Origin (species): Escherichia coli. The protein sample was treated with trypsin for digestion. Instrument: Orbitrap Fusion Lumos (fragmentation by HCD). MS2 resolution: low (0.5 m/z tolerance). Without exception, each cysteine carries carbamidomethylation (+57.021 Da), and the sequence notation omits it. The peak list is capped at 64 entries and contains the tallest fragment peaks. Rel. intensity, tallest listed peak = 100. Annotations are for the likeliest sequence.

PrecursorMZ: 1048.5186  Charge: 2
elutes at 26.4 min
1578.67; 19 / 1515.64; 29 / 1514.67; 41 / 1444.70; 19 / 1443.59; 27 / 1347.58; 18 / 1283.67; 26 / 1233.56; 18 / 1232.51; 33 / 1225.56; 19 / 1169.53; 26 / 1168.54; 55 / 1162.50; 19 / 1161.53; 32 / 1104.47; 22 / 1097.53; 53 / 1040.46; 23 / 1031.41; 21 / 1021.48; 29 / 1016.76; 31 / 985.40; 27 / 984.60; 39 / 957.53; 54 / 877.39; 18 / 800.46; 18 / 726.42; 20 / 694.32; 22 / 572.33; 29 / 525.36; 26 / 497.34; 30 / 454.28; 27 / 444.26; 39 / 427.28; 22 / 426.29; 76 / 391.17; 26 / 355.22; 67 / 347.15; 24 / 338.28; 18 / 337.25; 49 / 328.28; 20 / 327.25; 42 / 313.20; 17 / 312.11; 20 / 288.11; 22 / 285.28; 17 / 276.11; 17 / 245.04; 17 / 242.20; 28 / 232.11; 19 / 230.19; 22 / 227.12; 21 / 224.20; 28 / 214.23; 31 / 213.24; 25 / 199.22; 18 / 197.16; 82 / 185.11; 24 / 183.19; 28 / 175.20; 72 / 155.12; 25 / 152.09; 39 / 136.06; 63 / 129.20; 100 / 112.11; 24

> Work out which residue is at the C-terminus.
The residue is arginine (R).

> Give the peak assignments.
175.20: y(1), 288.11: y(2), 444.26: y(4), 572.33: y(6), 877.39: y(9), 1021.48: y(11), 1168.54: y(12), 1225.56: y(13), 984.60: y(20)²⁺, 242.20: b(2), 355.22: b(3), 454.28: b(4), 525.36: b(5), 800.46: b(7), 224.20: b(2)-H2O, 337.25: b(3)-H2O, 214.23: a(2), 327.25: a(3), 426.29: y(4)-H2O or a(4), 497.34: y(5)-H2O or a(5), 1040.46: precursor-NH3²⁺, 1169.53: y(12) iso1

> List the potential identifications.
KIIVACDAGM[Oxidation]GSSAM[Oxidation]GAGVLR (very high, 99%)

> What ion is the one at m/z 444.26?
The peak at m/z 444.26 is assigned to y(4), which represents the last 4 residues (GVLR), charge 1+.